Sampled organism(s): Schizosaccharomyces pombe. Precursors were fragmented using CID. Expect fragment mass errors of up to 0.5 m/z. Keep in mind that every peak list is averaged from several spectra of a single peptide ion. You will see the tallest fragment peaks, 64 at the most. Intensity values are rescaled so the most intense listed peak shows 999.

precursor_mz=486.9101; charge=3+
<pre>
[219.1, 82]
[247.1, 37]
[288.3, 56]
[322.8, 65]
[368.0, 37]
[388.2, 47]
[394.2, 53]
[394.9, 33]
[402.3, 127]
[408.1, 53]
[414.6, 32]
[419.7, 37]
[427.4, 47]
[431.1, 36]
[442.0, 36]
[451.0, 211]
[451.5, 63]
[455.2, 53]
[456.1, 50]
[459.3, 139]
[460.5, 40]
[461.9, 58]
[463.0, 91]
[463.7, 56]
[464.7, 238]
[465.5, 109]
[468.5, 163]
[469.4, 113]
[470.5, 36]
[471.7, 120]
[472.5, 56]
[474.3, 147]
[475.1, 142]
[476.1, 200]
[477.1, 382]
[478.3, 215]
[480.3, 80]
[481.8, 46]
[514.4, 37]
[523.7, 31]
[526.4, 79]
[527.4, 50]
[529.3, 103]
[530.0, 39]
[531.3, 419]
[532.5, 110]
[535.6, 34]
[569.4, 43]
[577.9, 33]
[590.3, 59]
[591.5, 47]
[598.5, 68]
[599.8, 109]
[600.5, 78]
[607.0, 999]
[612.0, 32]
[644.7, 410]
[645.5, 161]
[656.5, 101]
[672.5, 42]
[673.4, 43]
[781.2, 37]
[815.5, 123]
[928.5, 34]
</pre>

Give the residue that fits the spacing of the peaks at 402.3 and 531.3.
Difference 129.0, in line with glutamate (E) (residue mass 129.0).

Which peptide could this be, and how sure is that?
#1 FVAHEC[Carbamidomethyl]ALENIR: confident

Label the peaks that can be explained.
a2 or b4-H2O(2+) at 219.1, b2 at 247.1, y2 at 288.3, y3 at 402.3, b4 at 455.2, b8(2+) at 464.7, b9(2+) at 529.3, y4 at 531.3, y10(2+) at 607.0, y5 at 644.7, y11(2+) at 656.5, b7 at 815.5, b8 at 928.5

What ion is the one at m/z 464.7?
m/z 464.7 is due to b8(2+), that is, the first 8 residues (FVAHECAL), charge 2+.

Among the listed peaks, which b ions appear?
b2, b4, b7, b8 and b9.

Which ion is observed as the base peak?
The m/z 607.0 peak is y10(2+), meaning the last 10 residues (AHECALENIR), charge 2+.

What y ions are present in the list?
y2, y3, y4, y5, y10 and y11.